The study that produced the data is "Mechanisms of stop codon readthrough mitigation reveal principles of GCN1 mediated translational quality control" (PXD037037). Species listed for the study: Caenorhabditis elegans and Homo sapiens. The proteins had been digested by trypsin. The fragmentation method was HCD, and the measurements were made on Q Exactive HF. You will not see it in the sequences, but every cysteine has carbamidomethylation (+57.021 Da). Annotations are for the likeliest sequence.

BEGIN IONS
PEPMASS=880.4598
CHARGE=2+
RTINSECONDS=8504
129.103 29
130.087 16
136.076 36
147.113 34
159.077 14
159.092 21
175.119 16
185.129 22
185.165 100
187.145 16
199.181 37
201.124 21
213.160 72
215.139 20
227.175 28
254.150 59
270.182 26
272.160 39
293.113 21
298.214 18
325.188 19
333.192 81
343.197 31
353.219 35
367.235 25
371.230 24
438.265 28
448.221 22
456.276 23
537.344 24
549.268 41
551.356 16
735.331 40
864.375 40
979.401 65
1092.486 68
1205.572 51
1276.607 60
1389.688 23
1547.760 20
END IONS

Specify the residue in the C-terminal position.
K, lysine.

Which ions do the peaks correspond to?
ion	m/z
y1-H2O	129.10
y1-NH3	130.09
y1	147.11
GT internal	159.08
imm(W)	159.09
LA internal	185.13
a2	185.17
TL-CO internal	187.15
LI-CO internal	199.18
b2	213.16
TL internal	215.14
LI internal	227.18
LGT-H2O internal	254.15
b3	270.18
LGT internal	272.16
LAL internal	298.21
y2	333.19
GTLA internal	343.20
b4-H2O	353.22
b4	371.23
y3	448.22
b6-H2O	537.34
y4	549.27
y6	735.33
y7	864.38
y8	979.40
y9	1092.49
y10	1205.57
y11	1276.61
y12	1389.69
y14	1547.76

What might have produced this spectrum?
VLGTLALIDEGETDWK - near certain, 99%

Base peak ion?
The ion a2 gives the peak at m/z 185.165; it corresponds to the first 2 residues (VL), charge 1+, minus CO.

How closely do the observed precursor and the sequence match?
The m/z calculates to 880.4593, so the error is +0.6 ppm.

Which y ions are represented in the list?
y1, y2, y3, y4, y6, y7, y8, y9, y10, y11, y12 and y14.

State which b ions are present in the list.
b2, b3 and b4.